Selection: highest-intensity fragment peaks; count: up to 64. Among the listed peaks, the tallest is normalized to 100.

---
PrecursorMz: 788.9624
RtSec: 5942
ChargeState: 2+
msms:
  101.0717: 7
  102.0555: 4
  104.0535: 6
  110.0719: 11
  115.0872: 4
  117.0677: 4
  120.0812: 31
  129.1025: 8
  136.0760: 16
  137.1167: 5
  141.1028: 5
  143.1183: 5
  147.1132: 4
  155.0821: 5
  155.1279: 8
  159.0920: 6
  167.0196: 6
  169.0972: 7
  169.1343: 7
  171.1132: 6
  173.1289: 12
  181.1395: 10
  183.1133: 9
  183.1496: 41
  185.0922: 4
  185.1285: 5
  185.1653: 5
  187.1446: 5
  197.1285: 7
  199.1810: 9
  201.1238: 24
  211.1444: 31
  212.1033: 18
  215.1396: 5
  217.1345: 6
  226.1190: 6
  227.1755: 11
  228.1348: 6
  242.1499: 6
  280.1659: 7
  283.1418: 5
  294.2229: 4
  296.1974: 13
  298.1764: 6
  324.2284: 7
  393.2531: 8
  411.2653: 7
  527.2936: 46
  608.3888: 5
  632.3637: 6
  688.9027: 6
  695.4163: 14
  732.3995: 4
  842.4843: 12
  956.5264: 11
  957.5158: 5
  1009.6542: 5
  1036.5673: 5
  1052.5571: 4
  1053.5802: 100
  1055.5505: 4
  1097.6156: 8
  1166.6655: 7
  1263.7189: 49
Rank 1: ISLPLPNFSSLNLR[Label:13C(6)] (confident)
Modified residues: a heavy SILAC label on R14
Calculated mass: 1575.9080 Da
Error: +1.4 ppm
Intensity explained: 68%
Bond coverage: 10 of 13
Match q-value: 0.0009
Source protein: Vimentin (VIM, P08670)
Location: 411-424
Precursor neutral mass: 1575.910 Da
Matched peaks: immonium F at 120.0812, a2 at 173.1289, y1 at 181.1395, b2-H2O at 183.1133, int(LP-CO) at 183.1496, b2 at 201.1238, int(LP) at 211.1444, int(PN) at 212.1033, int(LN) at 228.1348, int(SLP-H2O) at 280.1659, y2 at 294.2229, b3-H2O at 296.1974, int(SLP) at 298.1764, int(LPL) at 324.2284, b4-H2O at 393.2531, b4 at 411.2653, y9^2+ at 527.2936, y5 at 608.3888, y11^2+ at 632.3637, y12^2+ at 688.9027, y6 at 695.4163, y7 at 842.4843, y8 at 956.5264, y9 at 1053.5802, y10 at 1166.6655, y11 at 1263.7189

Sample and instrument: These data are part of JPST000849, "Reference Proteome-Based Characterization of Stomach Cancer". The sample comes from Homo sapiens. Experimental condition: strain: SNU-1; material: cells; health: stomach cancer; fraction: fraction 7. The protease here was trypsin. Data were collected with HCD fragmentation on Q Exactive.